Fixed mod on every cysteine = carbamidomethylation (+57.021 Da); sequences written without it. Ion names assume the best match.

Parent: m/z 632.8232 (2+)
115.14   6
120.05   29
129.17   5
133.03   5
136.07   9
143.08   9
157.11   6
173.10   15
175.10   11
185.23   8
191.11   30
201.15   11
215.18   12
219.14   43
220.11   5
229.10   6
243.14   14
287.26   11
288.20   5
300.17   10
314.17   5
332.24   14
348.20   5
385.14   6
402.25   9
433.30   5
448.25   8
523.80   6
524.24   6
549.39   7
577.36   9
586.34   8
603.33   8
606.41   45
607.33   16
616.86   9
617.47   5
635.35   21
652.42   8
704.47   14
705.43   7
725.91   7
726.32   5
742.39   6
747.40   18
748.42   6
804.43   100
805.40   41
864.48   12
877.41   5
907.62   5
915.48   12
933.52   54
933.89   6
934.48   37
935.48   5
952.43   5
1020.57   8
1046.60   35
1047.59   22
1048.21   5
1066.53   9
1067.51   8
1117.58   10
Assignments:
175.10 → y(1)
288.20 → y(2)
448.25 → y(3)
577.36 → y(4)
747.40 → y(6)
804.43 → y(7)
933.52 → y(8)
1046.60 → y(9)
523.80 → y(9) 2+
1117.58 → y(10)
219.14 → b(2)
332.24 → b(3)
157.11 → y(1)-H2O
915.48 → y(8)-H2O
201.15 → b(2)-H2O
314.17 → b(3)-H2O
191.11 → a(2)
433.30 → a(4)
603.33 → a(6)
748.42 → y(6) isotope
805.40 → y(7) isotope
1047.59 → y(9) isotope
Rank 1: FALEGLGECLR
Match confidence: confident
Modified residues: only the fixed ones; Monoisotopic mass: 1263.6282 Da; Error: +2.9 ppm; Share of listed intensity explained: 51%; Bond coverage: 9 of 10; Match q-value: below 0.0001; Measured neutral mass: 1263.632 Da; Order taken from the database: L6-G7

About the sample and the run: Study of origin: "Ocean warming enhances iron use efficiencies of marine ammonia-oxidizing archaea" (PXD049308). Organism of origin: Nitrosopumilus maritimus SCM1. Mid-exponential cells; proteins extracted by modified bead-beating method, trypsin digested; LC-MS/MS on Dionex nanoLC coupled to Thermo Orbitrap Fusion. Conditions of this sample: strain: SCM1; material: whole cells; medium: trace metal clean medium with 1 mM ammonia. Enzymatic digestion was performed using trypsin. The measurements were made on Orbitrap Fusion. Fragments were measured at unit resolution, so match them within 0.5 m/z.